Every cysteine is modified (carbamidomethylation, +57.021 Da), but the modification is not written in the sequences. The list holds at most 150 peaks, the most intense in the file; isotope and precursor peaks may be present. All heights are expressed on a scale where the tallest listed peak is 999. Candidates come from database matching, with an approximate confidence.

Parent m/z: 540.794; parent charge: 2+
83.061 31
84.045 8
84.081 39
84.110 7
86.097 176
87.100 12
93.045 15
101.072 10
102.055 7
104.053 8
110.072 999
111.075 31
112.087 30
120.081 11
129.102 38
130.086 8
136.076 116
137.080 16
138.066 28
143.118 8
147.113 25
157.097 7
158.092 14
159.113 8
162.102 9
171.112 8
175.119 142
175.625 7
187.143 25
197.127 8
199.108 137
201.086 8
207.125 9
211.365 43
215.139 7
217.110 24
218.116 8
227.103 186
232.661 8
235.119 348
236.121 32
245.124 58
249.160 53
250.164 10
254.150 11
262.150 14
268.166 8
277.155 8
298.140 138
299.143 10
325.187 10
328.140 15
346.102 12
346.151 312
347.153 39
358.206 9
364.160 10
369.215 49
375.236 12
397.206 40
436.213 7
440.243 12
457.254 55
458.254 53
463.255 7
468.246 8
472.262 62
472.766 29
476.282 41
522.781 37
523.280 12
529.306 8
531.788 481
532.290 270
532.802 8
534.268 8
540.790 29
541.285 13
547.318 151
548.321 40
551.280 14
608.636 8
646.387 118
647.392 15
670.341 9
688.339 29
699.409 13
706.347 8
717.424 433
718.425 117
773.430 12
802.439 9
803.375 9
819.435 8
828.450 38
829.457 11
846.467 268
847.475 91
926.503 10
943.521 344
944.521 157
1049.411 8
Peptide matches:
1. HPEAVATISR (firm, 99%)
PTMs: none
Explained intensity: 87%
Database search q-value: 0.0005
Observed mass: 1079.573 Da
Residues the ladder does not order: none
Annotated peaks: 175.119 = y1, 262.150 = y2, 375.236 = y3, 476.282 = y4, 547.318 = y5, 646.387 = y6, 717.424 = y7, 846.467 = y8, 943.521 = y9, 472.262 = y9^2, 235.119 = b2, 364.160 = b3, 534.268 = b5, 706.347 = b7, 819.435 = b8, 158.092 = y1-NH3, 245.124 = y2-NH3, 358.206 = y3-NH3, 529.306 = y5-H2O, 699.409 = y7-H2O, 828.450 = y8-H2O, 463.255 = y9-H2O^2, 217.110 = b2-H2O, 346.151 = b3-H2O, 688.339 = b7-H2O, 207.125 = a2, 531.788 = parent-H2O^2, 540.790 = parent^2, 143.118 = internal AV-CO, 171.112 = internal AV, 187.143 = internal TI-CO, 197.127 = internal TI-H2O, 199.108 = internal PE-CO, 201.086 = internal EA, 215.139 = internal TI, 227.103 = internal PE, 298.140 = internal PEA, 397.206 = internal PEAV, 468.246 = internal PEAVA, 84.045 = immonium E-H2O, 86.097 = immonium L/I, 102.055 = immonium E, 110.072 = immonium H, 112.087 = immonium R-NH3, 87.100 = immonium L/I M+1, 111.075 = immonium H M+1, 218.116 = b2-H2O M+1, 236.121 = b2 M+1, 299.143 = internal PEA M+1, 347.153 = b3-H2O M+1, 472.766 = y9^2 M+1, 532.290 = parent-H2O^2 M+1, 541.285 = parent^2 M+1, 548.321 = y5 M+1, 647.392 = y6 M+1, 718.425 = y7 M+1, 829.457 = y8-H2O M+1, 847.475 = y8 M+1, 944.521 = y9 M+1

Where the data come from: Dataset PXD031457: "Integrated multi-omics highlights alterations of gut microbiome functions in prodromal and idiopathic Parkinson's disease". Conditions of this sample: organism: human gut metagenome; material: feces. enzyme=trypsin. Which instrument? Q Exactive HF.